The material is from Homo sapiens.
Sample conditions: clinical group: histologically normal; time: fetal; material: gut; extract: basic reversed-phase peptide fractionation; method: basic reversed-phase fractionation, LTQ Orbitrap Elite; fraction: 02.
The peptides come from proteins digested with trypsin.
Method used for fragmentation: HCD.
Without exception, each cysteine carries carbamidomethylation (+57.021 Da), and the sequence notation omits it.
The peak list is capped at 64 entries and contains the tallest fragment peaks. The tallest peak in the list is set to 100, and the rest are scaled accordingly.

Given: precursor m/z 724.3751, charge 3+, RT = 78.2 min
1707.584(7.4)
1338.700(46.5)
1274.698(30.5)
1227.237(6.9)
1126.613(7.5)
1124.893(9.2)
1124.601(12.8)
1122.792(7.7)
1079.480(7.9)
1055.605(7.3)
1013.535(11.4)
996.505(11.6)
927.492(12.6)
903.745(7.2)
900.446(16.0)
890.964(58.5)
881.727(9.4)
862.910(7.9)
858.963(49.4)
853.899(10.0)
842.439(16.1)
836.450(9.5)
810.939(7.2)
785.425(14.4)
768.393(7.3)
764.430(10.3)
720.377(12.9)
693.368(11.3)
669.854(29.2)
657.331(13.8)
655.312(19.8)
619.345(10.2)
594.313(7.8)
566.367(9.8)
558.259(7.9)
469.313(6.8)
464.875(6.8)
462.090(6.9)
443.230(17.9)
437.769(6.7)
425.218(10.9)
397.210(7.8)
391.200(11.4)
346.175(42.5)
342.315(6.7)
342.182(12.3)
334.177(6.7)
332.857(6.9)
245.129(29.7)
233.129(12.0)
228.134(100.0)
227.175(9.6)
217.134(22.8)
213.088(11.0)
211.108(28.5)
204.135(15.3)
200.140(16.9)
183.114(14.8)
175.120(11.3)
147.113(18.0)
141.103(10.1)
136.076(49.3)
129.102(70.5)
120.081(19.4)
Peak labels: {"147.113": "y1 +K", "397.210": "y3 +YS", "657.331": "y5 +LM[Oxidation]", "785.425": "y6 +K", "900.446": "y7 +D", "1013.535": "y8 +L", "1126.613": "y9 +I", "1338.700": "y11 +PD", "669.854": "y11^2", "720.377": "y12^2 +T", "842.439": "y14^2 +PF", "890.964": "y15^2 +P", "594.313": "y15^3", "228.134": "b2 +LN", "391.200": "b3 +Y", "129.102": "y1-H2O", "768.393": "y6-NH3", "836.450": "y7-CH4SO", "996.505": "y8-NH3", "1274.698": "y11-CH4SO", "858.963": "y15-CH4SO^2", "211.108": "b2-NH3", "200.140": "a2", "213.088": "internal-PD", "217.134": "internal-PF-CO", "227.175": "internal-IL", "245.129": "internal-PF", "342.182": "internal-PPF", "346.175": "internal-PFT", "443.230": "internal-PPFT", "558.259": "internal-PFTPD", "655.312": "internal-PPFTPD", "120.081": "imm. F", "136.076": "imm. Y"}
Likeliest peptide: LNYPPFTPDILDKLM[Oxidation]YSK (99%)
Mods: oxidation on M15; Calculated mass: 2170.1020 Da; Bonds covered: 12 of 17; Measured neutral mass: 2170.103 Da; Order not fixed by the main ion series: L1-N2, P5-F6, P8-D9, L14-M15, Y16-S17